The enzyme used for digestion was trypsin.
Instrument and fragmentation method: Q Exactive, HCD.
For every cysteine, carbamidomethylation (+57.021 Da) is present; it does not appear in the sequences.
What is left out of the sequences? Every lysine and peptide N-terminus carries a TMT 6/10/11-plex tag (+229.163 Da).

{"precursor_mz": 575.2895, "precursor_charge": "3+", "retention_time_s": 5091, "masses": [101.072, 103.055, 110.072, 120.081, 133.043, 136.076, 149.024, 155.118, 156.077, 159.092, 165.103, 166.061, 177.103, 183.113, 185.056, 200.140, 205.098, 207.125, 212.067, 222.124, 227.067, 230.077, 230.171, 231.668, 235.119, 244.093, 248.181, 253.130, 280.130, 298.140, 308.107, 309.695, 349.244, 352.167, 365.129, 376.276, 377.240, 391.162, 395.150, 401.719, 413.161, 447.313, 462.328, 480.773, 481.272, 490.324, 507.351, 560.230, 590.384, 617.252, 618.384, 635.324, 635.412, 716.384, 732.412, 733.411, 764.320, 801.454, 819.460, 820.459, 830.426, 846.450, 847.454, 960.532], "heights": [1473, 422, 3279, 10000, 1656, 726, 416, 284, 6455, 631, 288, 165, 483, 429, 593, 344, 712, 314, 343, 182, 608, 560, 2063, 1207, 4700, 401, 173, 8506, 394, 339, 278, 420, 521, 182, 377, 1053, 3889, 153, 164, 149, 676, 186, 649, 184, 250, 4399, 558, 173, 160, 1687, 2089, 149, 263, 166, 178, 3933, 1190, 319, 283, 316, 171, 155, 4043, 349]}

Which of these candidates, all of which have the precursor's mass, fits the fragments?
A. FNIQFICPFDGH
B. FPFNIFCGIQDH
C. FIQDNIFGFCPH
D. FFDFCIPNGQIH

Answer: C
In terms of matched b and y ions, the counts are 3 for A, 2 for B, 12 for C and 2 for D.

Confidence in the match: 99%
Annotated peaks:
| m/z | ion |
|---|---|
| 101.072 | imm(Q) |
| 110.072 | imm(H) |
| 120.081 | imm(F) |
| 133.043 | imm(C(cam)) |
| 156.077 | y1 |
| 177.103 | internal FG-CO |
| 205.098 | internal FG |
| 230.077 | internal DN |
| 230.171 | whole tag |
| 235.119 | y2-H2O |
| 244.093 | internal QD |
| 253.130 | y2 |
| 308.107 | internal FC |
| 349.244 | a1 |
| 352.167 | internal FGF |
| 365.129 | internal GFC |
| 377.240 | b1 |
| 395.150 | y3-H2O |
| 413.161 | y3 |
| 462.328 | a2 |
| 490.324 | b2 |
| 560.230 | y4 |
| 590.384 | a3 |
| 617.252 | y5 |
| 618.384 | b3 |
| 716.384 | b4-NH3 |
| 733.411 | b4 |
| 764.320 | y6 |
| 819.460 | a5 |
| 830.426 | b5-NH3 |
| 847.454 | b5 |
| 960.532 | b6 |